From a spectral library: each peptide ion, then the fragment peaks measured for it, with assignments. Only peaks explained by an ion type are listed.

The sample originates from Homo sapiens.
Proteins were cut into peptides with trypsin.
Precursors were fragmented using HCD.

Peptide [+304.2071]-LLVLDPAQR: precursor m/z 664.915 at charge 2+
	112.087; 1 imm R-NH3
	158.092; 2 y1-NH3
	169.097; 2 internal PA
	175.119; 11 y1
	286.151; 4 y2-NH3
	297.155; 3 internal PAQ
	303.177; 1 y2
	305.216; 4 intact tag
	357.188; 1 y3-NH3
	390.305; 4 a1
	418.300; 11 b1
	453.256; 2 y4-H2O
	454.240; 8 y4-NH3
	471.266; 100 y4
	531.384; 9 b2
	569.266; 1 y5-NH3
	630.452; 8 b3
	743.535; 3 b4
	798.444; 1 y7
	858.563; 20 b5
	911.528; 3 y8
ID confidence: 0.99

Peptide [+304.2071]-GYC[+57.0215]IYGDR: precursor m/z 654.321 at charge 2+
	112.087; 11 imm R-NH3
	136.075; 25 imm Y
	158.092; 15 y1-NH3
	175.119; 100 y1
	273.119; 7 y2-NH3
	330.139; 9 y3-NH3
	362.237; 7 b1
	493.201; 12 y4-NH3
	510.230; 11 y4
	525.300; 11 b2
	623.311; 8 y5
	657.335; 8 a3
	685.330; 30 b3
	770.420; 9 a4
	798.413; 16 b4
ID confidence: 0.99

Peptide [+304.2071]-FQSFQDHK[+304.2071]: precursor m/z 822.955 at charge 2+
	110.071; 12 imm H
	305.215; 37 intact tag
	424.288; 16 a1
	451.320; 47 y1
	452.284; 36 b1
	580.341; 29 b2
	588.379; 100 y2
	667.374; 20 b3
	703.406; 20 y3
	786.446; 9 a4
	814.443; 31 b4
	831.465; 15 y4
	942.501; 21 b5
	978.538; 11 y5
	1057.526; 67 b6
	1065.565; 17 y6
	1193.622; 9 y7
	1194.592; 20 b7
ID confidence: 0.99

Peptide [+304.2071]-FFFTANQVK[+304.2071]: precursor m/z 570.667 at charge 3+
	120.081; 73 imm F
	305.217; 15 intact tag
	424.291; 10 a1
	451.322; 100 y1
	452.285; 48 b1
	550.390; 49 y2
	599.354; 75 b2
	661.423; 10 y3-NH3
	718.427; 12 a3
	746.420; 47 b3
	829.456; 27 b4-H2O
	847.471; 21 b4
ID confidence: 0.99